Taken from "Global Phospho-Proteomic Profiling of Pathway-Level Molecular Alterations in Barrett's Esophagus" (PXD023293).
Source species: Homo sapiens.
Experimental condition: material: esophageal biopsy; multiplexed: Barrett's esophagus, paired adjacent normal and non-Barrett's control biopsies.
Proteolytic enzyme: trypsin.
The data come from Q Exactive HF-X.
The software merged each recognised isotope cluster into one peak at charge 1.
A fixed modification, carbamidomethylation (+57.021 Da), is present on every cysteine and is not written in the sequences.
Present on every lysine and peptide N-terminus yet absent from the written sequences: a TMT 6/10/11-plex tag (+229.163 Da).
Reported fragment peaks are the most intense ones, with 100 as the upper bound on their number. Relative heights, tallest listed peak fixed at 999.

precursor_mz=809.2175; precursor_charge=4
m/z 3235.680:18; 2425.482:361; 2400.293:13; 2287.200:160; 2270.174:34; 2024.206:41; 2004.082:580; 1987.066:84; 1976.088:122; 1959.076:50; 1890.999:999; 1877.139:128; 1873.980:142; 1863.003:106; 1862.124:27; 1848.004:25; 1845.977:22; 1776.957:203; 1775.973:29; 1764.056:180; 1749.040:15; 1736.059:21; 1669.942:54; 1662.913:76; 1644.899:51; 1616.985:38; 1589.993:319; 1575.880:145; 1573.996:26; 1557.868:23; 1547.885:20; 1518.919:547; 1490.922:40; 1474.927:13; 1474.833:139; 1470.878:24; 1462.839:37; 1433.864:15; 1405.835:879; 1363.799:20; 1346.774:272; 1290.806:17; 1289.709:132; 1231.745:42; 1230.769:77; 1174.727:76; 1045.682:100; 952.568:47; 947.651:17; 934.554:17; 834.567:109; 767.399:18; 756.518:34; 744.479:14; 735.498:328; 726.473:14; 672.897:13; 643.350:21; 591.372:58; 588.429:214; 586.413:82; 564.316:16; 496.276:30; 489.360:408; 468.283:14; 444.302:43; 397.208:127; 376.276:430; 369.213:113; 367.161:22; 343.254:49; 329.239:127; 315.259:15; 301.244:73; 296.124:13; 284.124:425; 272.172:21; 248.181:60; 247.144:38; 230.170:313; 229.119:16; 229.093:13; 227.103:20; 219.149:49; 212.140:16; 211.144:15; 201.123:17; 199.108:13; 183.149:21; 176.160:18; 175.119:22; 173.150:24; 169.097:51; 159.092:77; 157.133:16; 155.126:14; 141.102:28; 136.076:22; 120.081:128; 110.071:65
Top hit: ITFPKEGDQTSNNIPADIVFVLK
Posterior probability: 0.99
Other possibilities: -
Formula: C140[13C]12H244N31[15N]3O42
Mass error: +2.9 ppm
Explained intensity: 61%
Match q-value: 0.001
Organism: Homo sapiens
Order taken from the database: P4-K5, P15-D17
Marked peaks: 1890.999 [b(13)], 2004.082 [b(14)], 376.276 [y(1)], 284.124 [PAD internal], 489.360 [y(2)], 735.498 [y(4)], 230.170 [intact tag], 1346.774 [b(8)], 588.429 [y(3)], 1776.957 [b(12)], 2287.200 [b(17)], 1575.880 [b(10)], 1873.980 [b(13)-NH3], 1474.833 [b(9)], 120.081 [imm. F], 397.208 [IPAD internal], 1976.088 [a(14)], 834.567 [y(5)], 1863.003 [a(13)], 1045.682 [b(5)], 1987.066 [b(14)-NH3], 1230.769 [y(9)], 1662.913 [b(11)], 1174.727 [b(6)], 591.372 [b(3)], 1644.899 [b(11)-H2O], 169.097 [PA internal], 343.254 [b(1)], 219.149 [VF-CO internal], 444.302 [b(2)], 1231.745 [b(7)], 247.144 [VF internal], 2270.174 [b(17)-NH3], 496.276 [PADIV internal], 141.102 [PA-CO internal], 1557.868 [b(10)-H2O], 643.350 [PADIVF internal], 183.149 [IP-CO internal], 1547.885 [a(10)], 947.651 [y(6)], 201.123 [DI-CO internal], 229.119 [DI internal], 315.259 [a(1)], 211.144 [IP internal], 229.093 [NN internal], 2400.293 [b(18)]